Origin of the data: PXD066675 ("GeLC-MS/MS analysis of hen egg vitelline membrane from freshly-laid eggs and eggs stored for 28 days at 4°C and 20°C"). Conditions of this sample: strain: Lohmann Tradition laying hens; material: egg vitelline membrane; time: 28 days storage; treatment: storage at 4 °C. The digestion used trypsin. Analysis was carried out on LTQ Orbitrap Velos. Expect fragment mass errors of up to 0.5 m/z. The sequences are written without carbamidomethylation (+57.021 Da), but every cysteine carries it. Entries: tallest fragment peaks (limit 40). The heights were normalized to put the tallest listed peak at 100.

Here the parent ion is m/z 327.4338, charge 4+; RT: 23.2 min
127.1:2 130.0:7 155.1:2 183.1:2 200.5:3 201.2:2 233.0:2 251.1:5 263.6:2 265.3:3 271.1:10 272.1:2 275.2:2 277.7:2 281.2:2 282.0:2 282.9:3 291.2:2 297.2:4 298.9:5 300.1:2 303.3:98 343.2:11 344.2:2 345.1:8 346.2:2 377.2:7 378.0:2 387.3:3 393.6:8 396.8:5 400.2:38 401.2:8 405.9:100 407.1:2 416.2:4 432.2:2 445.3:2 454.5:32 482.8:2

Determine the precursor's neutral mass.
1305.706 Da, which is the difference m/z − 1.00728 multiplied by 4.

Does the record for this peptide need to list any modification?
No, none.

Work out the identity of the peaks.
345.1,y3
416.2,y4
377.2,y7++
405.9,y8++
271.1,y8+++
454.5,y9++
303.3,y9+++
482.8,y10++
343.2,b2
400.2,b3
401.2,b3 isotope

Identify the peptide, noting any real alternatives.
1) RWGPGSHLAAVR [99%]

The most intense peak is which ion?
Peak m/z 405.9 -> y8++: the last 8 residues (GSHLAAVR), charge 2+.

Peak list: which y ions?
y3, y4, y7, y8, y9 and y10.

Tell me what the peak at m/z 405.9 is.
The peak at m/z 405.9 is y8++: the last 8 residues (GSHLAAVR), charge 2+.